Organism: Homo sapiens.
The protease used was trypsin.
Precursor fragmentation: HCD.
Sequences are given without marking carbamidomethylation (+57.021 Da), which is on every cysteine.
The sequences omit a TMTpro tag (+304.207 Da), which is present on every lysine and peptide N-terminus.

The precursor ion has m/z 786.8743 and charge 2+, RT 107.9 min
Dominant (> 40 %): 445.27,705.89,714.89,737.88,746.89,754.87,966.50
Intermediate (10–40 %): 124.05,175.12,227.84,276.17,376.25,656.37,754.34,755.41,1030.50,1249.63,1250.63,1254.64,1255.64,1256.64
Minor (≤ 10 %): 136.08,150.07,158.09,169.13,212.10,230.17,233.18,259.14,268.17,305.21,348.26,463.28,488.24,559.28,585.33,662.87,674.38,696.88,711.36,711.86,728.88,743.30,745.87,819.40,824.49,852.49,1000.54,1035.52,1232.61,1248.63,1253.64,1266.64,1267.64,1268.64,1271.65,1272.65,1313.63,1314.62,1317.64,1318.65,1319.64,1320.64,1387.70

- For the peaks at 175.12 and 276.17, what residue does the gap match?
  The gap amounts to 101.05; the matching residue is threonine (T) at residue mass 101.05.

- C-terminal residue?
  That is arginine (R).

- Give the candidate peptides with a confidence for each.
    AS(ph)PNPVAM(ox)ETR (prob. 0.99)

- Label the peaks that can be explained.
  158.09 y1-NH3, 175.12 y1, 259.14 y2-NH3, 268.17 internal-PVA, 276.17 y2, 305.21 cleaved tag, 348.26 a1, 376.25 b1, 445.27 b2-H3PO4, 488.24 y4-CH4SO, 559.28 y5-CH4SO, 656.37 b4-H3PO4, 737.88 prec-H3PO4++, 754.34 b4, 754.87 prec-CH4SO++, 755.41 y7-CH4SO, 819.40 y7, 852.49 b6-H3PO4, 966.50 y9-CH4SO, 1030.50 y9

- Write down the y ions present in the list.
  y1, y2, y7 and y9.

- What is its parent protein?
  Histone deacetylase complex subunit SAP130 (SAP130, Q9H0E3), residues 464 to 474.

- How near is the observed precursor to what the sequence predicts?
  Error +0.1 ppm vs. calculated m/z 786.8743.

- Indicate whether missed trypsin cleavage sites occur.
  No.